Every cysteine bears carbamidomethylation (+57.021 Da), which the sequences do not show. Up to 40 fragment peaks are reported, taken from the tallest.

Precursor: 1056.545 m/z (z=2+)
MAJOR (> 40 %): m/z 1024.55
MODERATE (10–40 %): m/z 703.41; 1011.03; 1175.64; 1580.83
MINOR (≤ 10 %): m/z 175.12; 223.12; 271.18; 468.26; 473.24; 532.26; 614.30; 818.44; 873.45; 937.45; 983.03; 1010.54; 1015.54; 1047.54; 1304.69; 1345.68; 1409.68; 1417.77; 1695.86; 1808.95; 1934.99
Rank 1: M(ox)RIDYIEPFLDAASSVLR (99%)
PTMs: oxidation on M1
Share of listed intensity explained: 90%
Bonds covered: 10 of 17
Measured neutral mass: 2111.075 Da
Peak annotations: 175.12 y1; 271.18 y2-NH3; 468.26 b4-CH4SO; 473.24 PFLD internal; 532.26 b4; 703.41 y7; 818.44 y8; 873.45 b7-CH4SO; 937.45 b7; 983.03 y17 2+; 1024.55 prec-CH4SO 2+; 1047.54 prec-H2O 2+; 1175.64 y11; 1304.69 y12; 1345.68 b11-CH4SO; 1409.68 b11; 1417.77 y13; 1580.83 y14; 1695.86 y15; 1808.95 y16

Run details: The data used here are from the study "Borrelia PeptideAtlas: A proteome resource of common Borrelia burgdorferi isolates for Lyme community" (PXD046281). organism=Borreliella burgdorferi. Conditions of this sample: run type: fraction series; strain: B31-5A4; extract: total proteome, high pH reversed-phase fractionation; fraction: fraction 9.